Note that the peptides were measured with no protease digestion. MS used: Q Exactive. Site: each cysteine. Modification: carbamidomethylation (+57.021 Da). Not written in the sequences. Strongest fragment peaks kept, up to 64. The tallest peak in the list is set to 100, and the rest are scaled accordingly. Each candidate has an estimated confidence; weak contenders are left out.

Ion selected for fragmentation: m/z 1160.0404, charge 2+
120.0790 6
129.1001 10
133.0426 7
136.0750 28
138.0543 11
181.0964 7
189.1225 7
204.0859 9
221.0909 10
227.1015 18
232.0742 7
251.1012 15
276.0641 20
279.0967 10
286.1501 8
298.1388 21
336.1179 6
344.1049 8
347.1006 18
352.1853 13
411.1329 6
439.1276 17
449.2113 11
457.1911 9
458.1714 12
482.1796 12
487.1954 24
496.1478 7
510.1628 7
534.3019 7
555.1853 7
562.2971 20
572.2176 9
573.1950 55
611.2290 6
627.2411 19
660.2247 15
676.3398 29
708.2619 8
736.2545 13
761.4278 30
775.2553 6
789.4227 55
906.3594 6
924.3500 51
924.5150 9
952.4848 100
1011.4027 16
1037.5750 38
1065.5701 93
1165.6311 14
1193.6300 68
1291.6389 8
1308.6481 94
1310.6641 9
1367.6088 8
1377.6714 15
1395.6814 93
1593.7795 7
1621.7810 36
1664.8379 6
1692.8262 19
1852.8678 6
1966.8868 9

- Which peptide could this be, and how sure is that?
  REYLNLYLQDSPEACDYGL 0.99

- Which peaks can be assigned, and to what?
  133.04	imm. C(cam)
136.08	imm. Y
189.12	y2
221.09	int. YG
227.10	int. PE
232.07	int. AC
251.10	int. DY-CO
276.06	int. CD
279.10	int. DY
286.15	b2
298.14	int. PEA
336.12	int. DYG
347.10	int. ACD
352.19	y3
439.13	int. CDY
449.21	b3
458.17	int. PEAC
496.15	int. CDYG
510.16	int. ACDY
534.30	a4
562.30	b4
573.20	int. PEACD
627.24	y5
676.34	b5
736.25	int. PEACDY
761.43	a6
789.42	b6
906.36	y8-H2O
952.48	b7
1011.40	y9
1037.58	a8
1065.57	b8
1165.63	a9
1193.63	b9
1291.64	b10-NH3
1308.65	b10
1377.67	b11-H2O
1395.68	b11
1593.78	a13
1621.78	b13
1692.83	b14